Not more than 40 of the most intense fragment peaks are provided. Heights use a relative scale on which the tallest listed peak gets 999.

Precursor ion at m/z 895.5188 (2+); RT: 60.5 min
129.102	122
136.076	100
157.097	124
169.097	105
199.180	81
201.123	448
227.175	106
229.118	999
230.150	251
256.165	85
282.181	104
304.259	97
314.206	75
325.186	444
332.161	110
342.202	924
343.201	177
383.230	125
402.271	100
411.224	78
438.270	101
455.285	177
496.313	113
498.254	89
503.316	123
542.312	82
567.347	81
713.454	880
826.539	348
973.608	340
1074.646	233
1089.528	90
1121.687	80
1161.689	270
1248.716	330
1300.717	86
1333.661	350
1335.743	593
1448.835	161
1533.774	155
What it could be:
1) DLLLSSSTFLPLTALAK, 0.99
PTMs: none | Calculated mass: 1789.0237 Da | Bond coverage: 11 of 16 | Measured neutral mass: 1789.023 Da | Order not fixed by the main ion series: D1-L2, P11-L12, A14-K17
Fragment ions:
y1-H2O	129.102
int LL-CO	199.180
a2	201.123
int LL	227.175
b2	229.118
int ALA	256.165
a3	314.206
b3	342.202
int PLTA	383.230
y4	402.271
b4	455.285
int PLTAL	496.313
y5	503.316
b5	542.312
int PLTALA	567.347
y7	713.454
y8	826.539
y9	973.608
y10	1074.646
y11	1161.689
y12	1248.716
y13	1335.743
y14	1448.835

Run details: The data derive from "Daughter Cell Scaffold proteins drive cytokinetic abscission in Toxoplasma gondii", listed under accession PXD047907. This sample is of Toxoplasma gondii GT1 origin. Sample conditions: material: tachyzoites. The proteins underwent trypsin digestion. Instrument used: Q Exactive.